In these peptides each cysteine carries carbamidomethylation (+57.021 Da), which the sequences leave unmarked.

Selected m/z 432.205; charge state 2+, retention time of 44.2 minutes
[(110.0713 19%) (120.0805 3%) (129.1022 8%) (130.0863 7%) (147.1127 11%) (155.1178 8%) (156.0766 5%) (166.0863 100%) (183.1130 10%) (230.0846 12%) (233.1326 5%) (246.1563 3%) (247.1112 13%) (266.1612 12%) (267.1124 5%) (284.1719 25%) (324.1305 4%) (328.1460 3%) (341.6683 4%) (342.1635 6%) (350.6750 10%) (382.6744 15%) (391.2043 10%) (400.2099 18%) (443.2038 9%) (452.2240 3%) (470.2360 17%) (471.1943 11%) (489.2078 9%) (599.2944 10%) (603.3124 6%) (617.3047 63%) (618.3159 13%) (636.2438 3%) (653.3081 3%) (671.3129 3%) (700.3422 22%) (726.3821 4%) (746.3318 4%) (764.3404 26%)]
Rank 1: VM[Oxidation]FGEHK
Conf.: 90%
PTMs: oxidation on M2 | Molecular formula: C38H58N10O11S | Matched intensity: 58% | Backbone bonds with an ion: 5 of 6 | Precursor neutral mass: 862.395 Da | Specificity: one end was not made by the enzyme | Order taken from the database: G4-E5
Fragment annotation: 617.3047: y5; 764.3404: y6; 284.1719: y2; 700.3422: y6-CH4SO; 110.0713: immonium H; 400.2099: parent-CH4SO(2+); 470.2360: y4; 382.6744: y6(2+); 247.1112: b2; 266.1612: y2-H2O; 147.1127: y1; 183.1130: b2-CH4SO; 599.2944: y5-H2O; 350.6750: y6-CH4SO(2+); 129.1022: y1-H2O; 130.0863: y1-NH3; 746.3318: y6-H2O; 324.1305: int(GEH); 653.3081: b6-CH4SO; 120.0805: immonium F; 452.2240: y4-H2O

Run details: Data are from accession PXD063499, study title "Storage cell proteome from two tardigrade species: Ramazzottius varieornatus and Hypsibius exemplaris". The study's record names Ramazzottius varieornatus and Hypsibius exemplaris. Experimental condition: material: storage cells; treatment: starved 48 h. The enzyme used for digestion was trypsin. Acquisition details: instrument Orbitrap Exploris 480, fragmentation HCD.